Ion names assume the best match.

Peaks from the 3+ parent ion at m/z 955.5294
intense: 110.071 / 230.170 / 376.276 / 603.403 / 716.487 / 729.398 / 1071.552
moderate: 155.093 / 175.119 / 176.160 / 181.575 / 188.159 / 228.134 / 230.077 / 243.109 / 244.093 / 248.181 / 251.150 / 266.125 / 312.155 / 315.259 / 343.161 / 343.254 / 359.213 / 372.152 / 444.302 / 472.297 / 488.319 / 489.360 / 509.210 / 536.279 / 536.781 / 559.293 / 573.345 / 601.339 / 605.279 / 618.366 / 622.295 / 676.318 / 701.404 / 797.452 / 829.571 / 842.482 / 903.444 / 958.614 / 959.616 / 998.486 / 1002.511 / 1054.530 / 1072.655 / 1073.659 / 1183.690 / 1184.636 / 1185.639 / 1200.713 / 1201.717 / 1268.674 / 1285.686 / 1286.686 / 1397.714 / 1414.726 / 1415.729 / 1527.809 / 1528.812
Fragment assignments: 376.276 = y1+ +K[+229.1629] | 489.360 = y2+ +L | 603.403 = y3+ +N | 716.487 = y4+ +L | 829.571 = y5+ +I | 958.614 = y6+ +E | 1072.655 = y7+ +N | 1200.713 = y8+ +Q | 343.254 = b1+ +[+229.1629]-L | 472.297 = b2+ +E | 601.339 = b3+ +E | 729.398 = b4+ +Q | 842.482 = b5+ +L | 1071.552 = b7+ +ND | 1184.636 = b8+ +L | 1285.686 = b9+ +T | 1414.726 = b10+ +E | 1527.809 = b11+ +L | 1183.690 = y8-NH3+ | 1054.530 = b7-NH3+ | 315.259 = a1+ | 444.302 = a2+ | 573.345 = a3+ | 701.404 = a4+ | 228.134 = internal LN | 230.077 = internal ND | 243.109 = internal QN | 244.093 = internal NE | 251.150 = internal LH | 266.125 = internal HQ | 343.161 = internal LND | 372.152 = internal QNE | 509.210 = internal HQNE | 110.071 = Imm-H | 230.170 = tag ion | 959.616 = y6+ isotope | 1073.659 = y7+ isotope | 1185.639 = b8+ isotope | 1286.686 = b9+ isotope | 1415.729 = b10+ isotope
Proposed peptide: [+229.1629]-LEEQLNDLTELHQNEILNLK[+229.1629] (99%)
Error: -1.2 ppm | Share of listed intensity explained: 80% | Source protein: Transmembrane and coiled-coil domains protein 1 (Tmcc1, Q69ZZ6) | Measured neutral mass: 2863.566 Da | Order not fixed by the main ion series: N6-D7
Probably co-isolated: [+229.1629]-DMEALNVLPPDVLTR (2+, m/z 956.52): 175.119 = y1+ | 488.319 = y4+ | 605.279 = b3+ | 676.318 = b4+ | 797.452 = y7+ | 903.444 = b6+ | 1002.511 = b7+

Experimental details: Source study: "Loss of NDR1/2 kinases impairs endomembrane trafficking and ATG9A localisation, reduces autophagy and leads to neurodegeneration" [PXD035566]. The sample under study is from Mus musculus. Sample details: strain: C57BL/6J background; material: hippocampus; time: postnatal day 20; extract: total proteome (phospho-enrichment flow-through), high-pH reversed-phase fraction; tmt mix: 5 control and 5 Ndr1/2 double knockout hippocampi; fraction: high-pH fraction 4. Digestion of the proteins employed trypsin. MS2 spectra: HCD, acquired on Orbitrap Eclipse.